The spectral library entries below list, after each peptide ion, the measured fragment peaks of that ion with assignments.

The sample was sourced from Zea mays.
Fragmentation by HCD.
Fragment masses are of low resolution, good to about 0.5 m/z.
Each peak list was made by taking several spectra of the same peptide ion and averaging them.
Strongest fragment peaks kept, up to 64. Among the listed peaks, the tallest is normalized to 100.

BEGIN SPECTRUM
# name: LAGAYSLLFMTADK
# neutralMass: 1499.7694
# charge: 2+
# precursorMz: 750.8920
ProductMz	abundance	annotation
129.50	21
136.01	69	Imm-Y
147.12	13	y1
155.09	9
157.16	72	a2
173.20	12
185.15	62	b2
197.19	11
199.20	15
200.14	17
201.15	11
211.18	14
233.20	12
242.22	100	b3
243.15	13
251.16	11
262.21	19	y2
268.20	11
285.24	34	a4
292.16	10
298.22	10
311.22	12
313.25	21	b4
314.27	14
333.27	21	y3
335.26	13
363.26	11
382.28	14
403.29	9
413.32	9	y7++
424.34	13
431.29	12
434.32	47	y4
435.30	16	y4 M+1
443.26	11
448.34	15	a5
461.35	9
545.44	9	b6-H2O
565.34	42	y5
566.33	21
701.73	11
703.59	9
712.42	70	y6
713.42	31	y6 M+1
825.54	58	y7
826.53	33	y7 M+1
889.61	17
890.64	17
938.57	32	y8
939.61	24	y8 M+1
1025.62	75	y9
1026.61	52	y9 M+1
1027.58	11
1103.71	11
1104.71	21
1188.68	51	y10
1189.68	47	y10 M+1
1190.75	12
1304.82	11
1316.76	34	y12
1317.75	34	y12 M+1
1318.78	12
1387.78	12	y13
1388.81	14
END SPECTRUM
Confidence: 99%

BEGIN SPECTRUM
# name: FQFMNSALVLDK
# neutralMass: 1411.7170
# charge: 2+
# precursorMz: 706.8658
ProductMz	abundance	annotation
129.48	11
130.30	7
136.04	36
137.17	23
138.06	15
147.16	21	y1
165.14	95
186.23	10
203.21	8
242.17	20
248.19	10	a2
251.18	9
259.14	36	b2-NH3
260.21	11
262.21	23	y2
272.17	6
273.24	8
276.21	100	b2
277.24	8
332.24	6
349.21	5
371.32	7
373.33	7	y7++
375.30	35	y3
386.28	16
393.24	6
423.29	21	b3
474.39	31	y4
475.36	8	y4 M+1
485.40	8
517.37	6
533.35	6
551.34	6
587.47	23	y5
588.45	7	y5 M+1
599.41	9
615.44	5
616.38	5
624.60	16	y11-H2O++
644.36	6
646.45	6
647.37	8
658.53	14	y6
662.33	6
664.42	10
665.80	11
670.55	6
689.51	5
698.13	17	prec-H2O++
734.55	8
745.53	23	y7
746.51	20
763.50	8
842.60	6	y8-NH3
859.59	41	y8
860.56	13	y8 M+1
977.66	8
990.61	39	y9
991.61	14	y9 M+1
1064.65	7
1137.06	5
1137.72	82	y10
1138.70	34	y10 M+1
1248.73	9	b11-H2O or y11-NH3
END SPECTRUM
Confidence: 99%

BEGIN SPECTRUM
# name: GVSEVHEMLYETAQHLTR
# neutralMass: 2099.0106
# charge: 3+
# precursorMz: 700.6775
ProductMz	abundance	annotation
129.51	82
136.02	72	Imm-Y
157.11	21	b2
169.15	20
175.21	28	y1
187.23	15
217.15	22
249.19	22
263.63	16
267.18	25
268.23	15
276.23	27	y2
298.27	15
319.32	15
355.23	24	b4-H2O
366.28	14
380.24	16
389.33	38	y3
413.92	27	y7++
453.33	14
511.36	14
526.42	78	y4
527.39	16	y4 M+1
559.71	14	y9++
582.37	20
607.62	26	y10-H2O++
609.42	13	b6
637.47	20	y5-NH3
648.82	23	y16+++
654.50	60	y5
655.53	18	y5 M+1
669.49	34
694.87	14	prec-H2O+++
713.47	20
725.54	58	y6
726.55	18	y6 M+1
738.48	24	b7
746.58	14	y12++
815.14	78	y13++
826.55	100	y7
827.54	37	y7 M+1
869.49	35	b8
870.56	15	b8 M+1
937.62	14	y8-H2O
945.67	15
946.67	16
954.73	14	b17-H2O++
955.64	61	y8
956.58	30	y8 M+1
963.82	14	b17++ or y16-H2O++
971.66	16
972.69	48	y16++
982.56	56	b9
983.60	21	b9 M+1
1118.65	61	y9
1119.64	29	y9 M+1
1140.73	15
1145.60	22	b10
1231.71	24	y10
1232.71	13	y10 M+1
1274.64	15	b11
1362.77	32	y11
1363.73	17	y11 M+1
1491.83	17	y12
END SPECTRUM
Confidence: 99%

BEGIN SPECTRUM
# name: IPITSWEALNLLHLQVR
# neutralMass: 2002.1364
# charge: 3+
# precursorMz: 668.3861
ProductMz	abundance	annotation
129.09	24
130.06	15
133.11	31
157.16	13	y1-H2O
159.06	23	Imm-W
175.17	18	y1
183.10	95	a2
185.10	12
187.25	19
211.16	50	b2
215.19	23
246.18	26
274.08	42	y2
284.26	11
312.19	24
326.49	26
377.29	13
383.27	11	y6++
387.16	14
402.29	35	y3
478.36	21
479.71	13
492.48	21
496.92	12	y8++
515.37	41	y4
516.38	14	y4 M+1
565.59	14
589.10	28	y10++
613.19	12
624.77	20
631.30	18
652.45	100	y5
653.45	43
662.47	12	prec-H2O+++
663.92	12
680.42	23	b6-H2O
681.47	16
737.80	14
746.65	31	y12++
765.54	61	y6
766.53	24	y6 M+1
774.93	20
781.52	23
785.45	14
786.46	14
790.23	51	y13++
793.52	20
801.19	12
831.83	23
840.67	78	y14++
841.52	13
878.61	33	y7
879.51	19	y7 M+1
897.17	39	y15++
898.40	16
907.65	12
945.89	14	y16++
992.65	64	y8
993.70	30	y8 M+1
1105.70	24	y9
1106.69	18	y9 M+1
1176.84	39	y10
1177.75	12	y10 M+1
1305.95	19	y11
END SPECTRUM
Confidence: 99%

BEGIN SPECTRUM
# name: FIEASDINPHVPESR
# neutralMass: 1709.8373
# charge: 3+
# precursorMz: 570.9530
ProductMz	abundance	annotation
129.36	8
136.01	66
137.26	14
138.14	6
143.12	6
147.19	5
157.13	10	y1-H2O
173.11	9
175.20	7	y1
183.15	6
185.12	10
201.17	8
233.18	100	a2
234.20	14
235.17	17
243.20	6	b2-H2O
261.18	20	b2
262.20	32	y2
274.18	6
284.22	6
308.19	6
334.25	6
336.17	7
362.84	13	y6++
367.21	6
385.22	12
403.29	9
411.37	25	y7++
430.30	6
470.21	9
471.26	8
488.31	86	y4
489.29	21	y4 M+1
499.39	24
500.34	7
502.34	11
516.18	6
524.87	9	y9++
559.41	5
562.49	10
587.43	22	y5
588.43	6	y5 M+1
603.35	7	b11-H2O++
626.12	14	y11++
659.45	21
660.47	7
661.60	16	y12++
716.72	11
717.56	10
724.42	11	y6
725.81	16	y13++ or b13++
726.56	15
787.55	9
806.48	32
807.49	11
821.52	75	y7
822.51	26	y7 M+1
823.63	9
858.54	12
864.47	8
935.53	28	y8
936.56	13	y8 M+1
946.55	7
963.54	11
END SPECTRUM
Confidence: 99%